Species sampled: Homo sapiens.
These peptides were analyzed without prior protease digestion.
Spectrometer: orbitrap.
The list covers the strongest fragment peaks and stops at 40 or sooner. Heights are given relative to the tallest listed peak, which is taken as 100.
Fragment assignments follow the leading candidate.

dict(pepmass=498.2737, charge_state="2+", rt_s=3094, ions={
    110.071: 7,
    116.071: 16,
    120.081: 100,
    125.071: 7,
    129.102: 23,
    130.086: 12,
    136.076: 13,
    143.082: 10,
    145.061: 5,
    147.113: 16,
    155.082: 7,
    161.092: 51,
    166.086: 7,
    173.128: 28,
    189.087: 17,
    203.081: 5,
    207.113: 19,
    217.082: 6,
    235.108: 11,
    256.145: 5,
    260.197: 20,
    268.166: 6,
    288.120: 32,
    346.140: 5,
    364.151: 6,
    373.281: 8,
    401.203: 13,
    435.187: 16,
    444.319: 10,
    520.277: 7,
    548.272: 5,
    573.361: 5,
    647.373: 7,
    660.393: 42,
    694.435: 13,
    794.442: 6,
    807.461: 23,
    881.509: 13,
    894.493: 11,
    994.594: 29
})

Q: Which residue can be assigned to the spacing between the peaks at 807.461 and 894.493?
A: The interval measures 87.032 and matches serine (S), residue mass 87.032.

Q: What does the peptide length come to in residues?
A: 9 residues.

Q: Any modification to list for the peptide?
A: No modifications to list.

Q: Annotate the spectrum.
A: y1 +K = 147.11, y2 +L = 260.20, y3 +L = 373.28, y4 +A = 444.32, y5 +E = 573.36, y6 +S = 660.39, y7 +F = 807.46, y8 +S = 894.49, b2 +TS = 189.09, y1-H2O = 129.10, y1-NH3 = 130.09, a2 = 161.09, internal-SF-CO = 207.11, internal-SE = 217.08, internal-SF = 235.11, internal-SEA = 288.12, internal-FSE-H2O = 346.14, internal-FSE = 364.15, internal-SEAL = 401.20, internal-FSEA = 435.19, imm. F = 120.08

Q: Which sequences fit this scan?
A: TSFSEALLK, 99%

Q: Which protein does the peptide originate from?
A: Interleukin enhancer-binding factor 2 (ILF2, Q12905), residues 51 to 59.

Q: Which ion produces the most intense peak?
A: That's imm. F at m/z 120.081, in other words the immonium ion of phenylalanine.

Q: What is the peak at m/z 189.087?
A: m/z 189.087 is assigned as b2, that is, the first 2 residues (TS), charge 1+.